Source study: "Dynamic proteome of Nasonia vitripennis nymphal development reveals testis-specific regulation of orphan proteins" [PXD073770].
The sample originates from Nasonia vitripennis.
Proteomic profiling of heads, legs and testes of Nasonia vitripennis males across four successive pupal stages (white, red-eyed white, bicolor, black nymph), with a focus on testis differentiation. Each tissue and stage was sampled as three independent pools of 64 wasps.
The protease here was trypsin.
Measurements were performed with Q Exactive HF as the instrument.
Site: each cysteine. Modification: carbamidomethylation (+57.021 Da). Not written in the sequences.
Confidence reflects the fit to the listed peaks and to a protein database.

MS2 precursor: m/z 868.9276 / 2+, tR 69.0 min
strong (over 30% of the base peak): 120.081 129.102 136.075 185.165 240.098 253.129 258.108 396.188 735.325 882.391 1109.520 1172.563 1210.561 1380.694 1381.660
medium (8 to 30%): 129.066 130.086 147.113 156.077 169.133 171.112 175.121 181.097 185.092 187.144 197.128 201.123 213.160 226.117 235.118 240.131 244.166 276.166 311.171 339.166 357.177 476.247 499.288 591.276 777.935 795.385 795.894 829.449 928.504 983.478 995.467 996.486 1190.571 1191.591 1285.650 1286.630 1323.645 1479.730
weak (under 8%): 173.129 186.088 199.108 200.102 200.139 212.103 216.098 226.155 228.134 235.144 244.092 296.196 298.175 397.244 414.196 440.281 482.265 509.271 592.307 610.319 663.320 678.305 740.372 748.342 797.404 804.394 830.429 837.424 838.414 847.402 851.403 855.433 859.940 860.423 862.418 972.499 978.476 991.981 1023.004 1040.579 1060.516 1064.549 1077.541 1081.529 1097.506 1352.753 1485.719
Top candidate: EQVGLTNIFGSDSGNAK, probability 99%
PTMs: none
Chemical formula: C73H117N21O28
Backbone bonds with an ion: 13 of 16
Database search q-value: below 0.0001
Source protein: Uroporphyrinogen-III synthase (100114801, A0A7M7G239)
Protein positions: 108-124
Species: Nasonia vitripennis
Neutral mass: 1735.841 Da
Matched peaks: {"120.081": "Imm-F", "129.102": "y1-H2O", "130.086": "y1-NH3", "147.113": "y1", "171.112": "int GL", "186.088": "int NA", "200.139": "y2-H2O", "201.123": "y2-NH3", "216.098": "int TN", "228.134": "int QV", "240.098": "b2-H2O", "258.108": "b2", "339.166": "b3-H2O", "357.177": "b3", "396.188": "b4-H2O", "414.196": "b4", "476.247": "y5", "509.271": "b5-H2O", "591.276": "y6", "610.319": "b6-H2O", "678.305": "y7", "735.325": "y8", "740.372": "y15²⁺", "795.385": "y16-H2O²⁺", "795.894": "y16-NH3²⁺", "804.394": "y16²⁺", "860.423": "parent-NH3²⁺", "882.391": "y9", "995.467": "y10", "1109.520": "y11", "1210.561": "y12", "1323.645": "y13", "1380.694": "y14", "1479.730": "y15"}